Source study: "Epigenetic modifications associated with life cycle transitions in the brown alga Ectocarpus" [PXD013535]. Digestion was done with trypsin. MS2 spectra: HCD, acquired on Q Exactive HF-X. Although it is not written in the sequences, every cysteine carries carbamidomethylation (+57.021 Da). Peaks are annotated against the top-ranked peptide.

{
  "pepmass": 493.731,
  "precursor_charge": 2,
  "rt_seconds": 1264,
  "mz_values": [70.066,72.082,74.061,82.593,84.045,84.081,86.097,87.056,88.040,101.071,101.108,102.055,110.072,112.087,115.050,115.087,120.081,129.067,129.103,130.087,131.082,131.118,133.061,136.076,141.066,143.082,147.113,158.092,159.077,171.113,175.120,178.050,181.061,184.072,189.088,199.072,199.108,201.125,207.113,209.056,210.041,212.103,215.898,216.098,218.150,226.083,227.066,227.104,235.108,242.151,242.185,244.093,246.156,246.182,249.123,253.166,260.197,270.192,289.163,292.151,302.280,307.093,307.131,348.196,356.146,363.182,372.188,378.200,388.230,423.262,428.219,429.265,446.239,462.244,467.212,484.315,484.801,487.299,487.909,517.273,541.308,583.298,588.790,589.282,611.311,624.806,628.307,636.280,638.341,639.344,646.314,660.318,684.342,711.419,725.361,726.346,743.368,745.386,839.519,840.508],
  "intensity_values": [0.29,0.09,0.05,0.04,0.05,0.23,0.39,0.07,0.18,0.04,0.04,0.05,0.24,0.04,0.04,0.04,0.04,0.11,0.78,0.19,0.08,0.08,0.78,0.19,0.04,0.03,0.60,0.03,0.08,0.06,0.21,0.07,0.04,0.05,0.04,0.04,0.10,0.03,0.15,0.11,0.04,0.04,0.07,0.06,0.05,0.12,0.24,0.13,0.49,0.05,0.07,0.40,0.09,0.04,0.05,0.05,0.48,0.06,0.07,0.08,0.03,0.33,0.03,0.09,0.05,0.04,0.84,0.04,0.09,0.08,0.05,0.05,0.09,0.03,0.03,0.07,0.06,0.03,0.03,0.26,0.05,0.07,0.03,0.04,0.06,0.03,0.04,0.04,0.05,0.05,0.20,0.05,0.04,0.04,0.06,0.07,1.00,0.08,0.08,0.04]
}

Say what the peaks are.
imm(P): 70.066
imm(V): 72.082
imm(E-H2O): 84.045
imm(N): 87.056
a1: 88.040
imm(Q): 101.071
imm(E): 102.055
imm(R-NH3): 112.087
y1-NH3: 158.092
y1: 175.120
a2: 216.098
b2-H2O: 226.083
b2-NH3: 227.066
b2: 244.093
y2: 289.163
PEE internal: 356.146
y6-H2O(2+): 363.182
y6(2+): 372.188
y3: 388.230
y4: 517.273
y5-H2O: 628.307
y5: 646.314
y6-H2O: 725.361
y6-NH3: 726.346
y6: 743.368

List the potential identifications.
DQPEEVNR
Conf.: confident, 99%
Next best: none

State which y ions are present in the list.
y1, y2, y3, y4, y5 and y6.

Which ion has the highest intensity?
The ion y6 gives the peak at m/z 743.368; it corresponds to the last 6 residues (PEEVNR), charge 1+.

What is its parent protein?
AB hydrolase-1 domain-containing protein (Esi_0070_0085, D8LS82), residues 255 to 262.